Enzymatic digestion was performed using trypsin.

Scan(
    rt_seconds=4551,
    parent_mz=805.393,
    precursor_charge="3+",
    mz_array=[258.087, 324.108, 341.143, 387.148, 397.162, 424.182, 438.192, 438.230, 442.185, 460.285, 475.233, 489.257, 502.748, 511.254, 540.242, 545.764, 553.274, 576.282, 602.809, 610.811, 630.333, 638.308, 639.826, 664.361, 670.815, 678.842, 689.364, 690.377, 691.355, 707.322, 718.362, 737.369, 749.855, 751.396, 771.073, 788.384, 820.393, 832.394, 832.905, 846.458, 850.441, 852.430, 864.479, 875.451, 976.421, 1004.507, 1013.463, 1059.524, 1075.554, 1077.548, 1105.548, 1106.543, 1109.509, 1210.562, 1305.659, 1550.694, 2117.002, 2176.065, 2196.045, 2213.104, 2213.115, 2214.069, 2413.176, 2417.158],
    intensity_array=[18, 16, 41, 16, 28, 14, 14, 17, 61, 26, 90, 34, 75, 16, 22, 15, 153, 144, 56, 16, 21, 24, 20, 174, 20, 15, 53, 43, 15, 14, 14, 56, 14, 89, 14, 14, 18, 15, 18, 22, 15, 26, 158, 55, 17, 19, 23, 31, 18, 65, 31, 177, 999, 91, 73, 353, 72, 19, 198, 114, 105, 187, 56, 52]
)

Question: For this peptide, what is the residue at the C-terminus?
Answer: R, that is, arginine.

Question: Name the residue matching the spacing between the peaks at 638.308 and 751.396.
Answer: The residue mass of leucine or isoleucine (L/I) is 113.084, which matches the gap of 113.088.

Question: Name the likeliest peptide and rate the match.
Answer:
- SLPPAGDILPNETPC[+57.0215]YITGWGR (high)

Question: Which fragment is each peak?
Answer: [(475.233, "y4"), (576.282, "y5"), (689.364, "y6"), (852.430, "y7"), (1109.509, "y9"), (1210.562, "y10"), (1550.694, "y13"), (832.394, "y14^2"), (2117.002, "y19"), (2214.069, "y20"), (638.308, "b7"), (751.396, "b8"), (864.479, "b9"), (1075.554, "b11"), (1305.659, "b13"), (2196.045, "y20-H2O"), (846.458, "b9-H2O"), (258.087, "internal-PC[+57.0215]"), (341.143, "internal-PNE"), (438.192, "internal-PPAGD")]

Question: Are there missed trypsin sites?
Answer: Count: 0.